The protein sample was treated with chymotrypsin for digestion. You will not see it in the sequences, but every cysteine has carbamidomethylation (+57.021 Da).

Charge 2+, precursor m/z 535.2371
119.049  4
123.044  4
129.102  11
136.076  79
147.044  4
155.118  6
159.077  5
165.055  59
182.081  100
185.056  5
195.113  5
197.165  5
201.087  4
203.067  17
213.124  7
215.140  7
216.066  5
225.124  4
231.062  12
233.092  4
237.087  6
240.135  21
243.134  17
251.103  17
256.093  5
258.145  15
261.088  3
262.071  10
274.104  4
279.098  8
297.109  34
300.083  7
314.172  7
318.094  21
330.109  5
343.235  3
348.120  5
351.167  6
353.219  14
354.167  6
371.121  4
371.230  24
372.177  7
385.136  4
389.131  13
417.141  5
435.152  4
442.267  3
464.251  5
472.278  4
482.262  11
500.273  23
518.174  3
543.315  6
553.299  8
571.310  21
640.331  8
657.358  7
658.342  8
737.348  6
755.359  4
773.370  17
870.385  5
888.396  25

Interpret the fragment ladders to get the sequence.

Given a precursor m/z of 535.2371 and a charge of 2+, the neutral mass equals 1068.460 Da.

In the b series, reading runs from the N-terminus and begins at a proton (1.007):
b2 258.145: +257.138 = possibly E + K, or R + T
b3 371.230: +113.085 = L/I
b4 500.273: +129.043 = E
b5 571.310: +71.037 = A
b6 658.342: +87.032 = S
b7 773.370: +115.028 = D
b8 888.396: +115.026 = D
From the final b ion to the whole peptide (MH+ minus water): 163.06 = Y

The steps fix {257.138}LEASDDY, where a mass stands for residues that they leave open. L = Leu or Ile.

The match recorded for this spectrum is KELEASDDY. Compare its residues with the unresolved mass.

257.138 = KE (calculated 257.138)
Total: 1068.461 Da calculated, 1068.460 Da from the precursor.

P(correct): 99%
Annotation:
y(1): 182.081
y(2): 297.109
b(2): 258.145
b(3): 371.230
b(4): 500.273
b(5): 571.310
b(6): 658.342
b(7): 773.370
b(8): 888.396
y(2)-H2O: 279.098
b(2)-H2O: 240.135
b(3)-H2O: 353.219
b(4)-H2O: 482.262
b(5)-H2O: 553.299
b(6)-H2O: 640.331
b(7)-H2O: 755.359
b(8)-H2O: 870.385
a(3): 343.235
a(4): 472.278
a(5): 543.315
internal AS: 159.077
internal SD-H2O: 185.056
internal EA: 201.087
internal SD: 203.067
internal EL-CO: 215.140
internal EL-H2O: 225.124
internal DD: 231.062
internal EL: 243.134
internal ASD-H2O: 256.093
internal ASD: 274.104
internal SDD-H2O: 300.083
internal LEA: 314.172
internal SDD: 318.094
internal ELE-H2O: 354.167
internal ELE: 372.177
internal ASDD: 389.131
imm. Y: 136.076